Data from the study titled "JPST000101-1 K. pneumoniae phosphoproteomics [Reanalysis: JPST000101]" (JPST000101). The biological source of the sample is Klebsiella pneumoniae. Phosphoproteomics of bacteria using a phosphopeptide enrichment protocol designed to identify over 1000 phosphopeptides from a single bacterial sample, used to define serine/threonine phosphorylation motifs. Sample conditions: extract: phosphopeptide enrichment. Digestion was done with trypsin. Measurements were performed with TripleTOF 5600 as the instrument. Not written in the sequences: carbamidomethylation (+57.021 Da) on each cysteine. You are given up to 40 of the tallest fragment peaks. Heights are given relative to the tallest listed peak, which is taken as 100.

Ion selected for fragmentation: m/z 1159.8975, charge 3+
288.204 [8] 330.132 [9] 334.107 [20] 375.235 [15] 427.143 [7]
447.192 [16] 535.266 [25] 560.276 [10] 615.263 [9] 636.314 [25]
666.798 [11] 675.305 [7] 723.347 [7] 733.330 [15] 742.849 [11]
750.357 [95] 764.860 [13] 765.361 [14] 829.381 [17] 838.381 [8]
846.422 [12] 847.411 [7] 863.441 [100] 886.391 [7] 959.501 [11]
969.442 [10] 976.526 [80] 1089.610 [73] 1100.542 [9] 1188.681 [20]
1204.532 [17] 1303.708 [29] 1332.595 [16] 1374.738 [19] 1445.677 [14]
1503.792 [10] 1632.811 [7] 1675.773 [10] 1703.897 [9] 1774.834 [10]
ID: M(+15.99)ADLLDATHGYQLTEVAEEADVLLLNTCSIR
Confidence: 99%
Could also be: none close
Molecular formula: C148H241N39O53S2
Calculated monoisotopic mass: 3476.6803 Da
Error: -2.8 ppm
Matched intensity: 92%
Bonds covered: 22 of 30
Protein match: tRNA-2-methylthio-N(6)-dimethylallyladenosine synthase (miaB, A6T6B5)
Location: 22-52
Taxon: Klebsiella pneumoniae
Residues whose order the peaks leave open: M1-D3, A7-Y11, T14-E15, I30-R31
Matched peaks:
  288.204 y2
  330.132 int(AEE)
  334.107 b3
  375.235 y3
  447.192 b4
  535.266 y4
  560.276 b5
  636.314 y5
  666.798 b12(2+)
  675.305 b6
  723.347 b13(2+)
  733.330 y6-NH3
  750.357 y6
  764.860 b14-H2O(2+)
  765.361 b14-NH3(2+)
  829.381 b8-H2O
  838.381 b15(2+)
  846.422 y7-NH3
  863.441 y7
  959.501 y8-NH3
  976.526 y8
  1089.610 y9
  1188.681 y10
  1204.532 b11
  1303.708 y11
  1332.595 b12
  1374.738 y12
  1445.677 b13
  1503.792 y13
  1632.811 y14
  1675.773 b15
  1774.834 b16